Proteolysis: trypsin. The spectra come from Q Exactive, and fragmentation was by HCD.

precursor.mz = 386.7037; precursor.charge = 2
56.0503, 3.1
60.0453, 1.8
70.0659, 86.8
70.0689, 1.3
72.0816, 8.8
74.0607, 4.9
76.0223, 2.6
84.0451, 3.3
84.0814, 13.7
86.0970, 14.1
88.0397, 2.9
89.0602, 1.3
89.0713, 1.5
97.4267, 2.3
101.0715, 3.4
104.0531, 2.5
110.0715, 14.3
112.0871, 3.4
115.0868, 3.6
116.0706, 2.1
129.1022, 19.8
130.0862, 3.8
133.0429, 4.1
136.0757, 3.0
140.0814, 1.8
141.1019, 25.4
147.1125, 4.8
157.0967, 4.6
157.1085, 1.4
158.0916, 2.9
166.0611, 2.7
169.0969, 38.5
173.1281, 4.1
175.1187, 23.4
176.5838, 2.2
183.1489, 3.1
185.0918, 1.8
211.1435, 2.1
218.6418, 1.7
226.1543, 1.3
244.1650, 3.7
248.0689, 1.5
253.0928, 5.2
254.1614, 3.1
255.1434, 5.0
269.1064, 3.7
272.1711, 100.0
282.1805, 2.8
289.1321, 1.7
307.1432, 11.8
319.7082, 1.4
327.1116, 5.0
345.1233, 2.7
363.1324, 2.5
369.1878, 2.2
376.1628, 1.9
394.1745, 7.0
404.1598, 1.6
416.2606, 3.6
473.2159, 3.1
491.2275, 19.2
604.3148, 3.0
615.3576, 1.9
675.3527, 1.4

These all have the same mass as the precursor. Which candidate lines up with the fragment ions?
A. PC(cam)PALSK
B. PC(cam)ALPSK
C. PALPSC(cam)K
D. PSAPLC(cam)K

PALPSC(cam)K, candidate C. Tally of matched b and y ions: 2 for A, 2 for B, 8 for C and 4 for D.

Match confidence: very strong
Explained peaks:
immonium S 60.0453
immonium P 70.0659
immonium K-NH3 84.0814
immonium L/I 86.0970
y1-H2O 129.1022
y1-NH3 130.0862
immonium C(cam) 133.0429
a2 141.1019
y1 147.1125
int PS-CO 157.0967
b2 169.0969
int LP-CO 183.1489
int PS 185.0918
int LP 211.1435
int SC(cam) 248.0689
b3 282.1805
y2-H2O 289.1321
y2 307.1432
int PSC(cam)-H2O 327.1116
int PSC(cam) 345.1233
y3-H2O 376.1628
y3 394.1745
y4-H2O 473.2159
y4 491.2275
y5 604.3148
y6 675.3527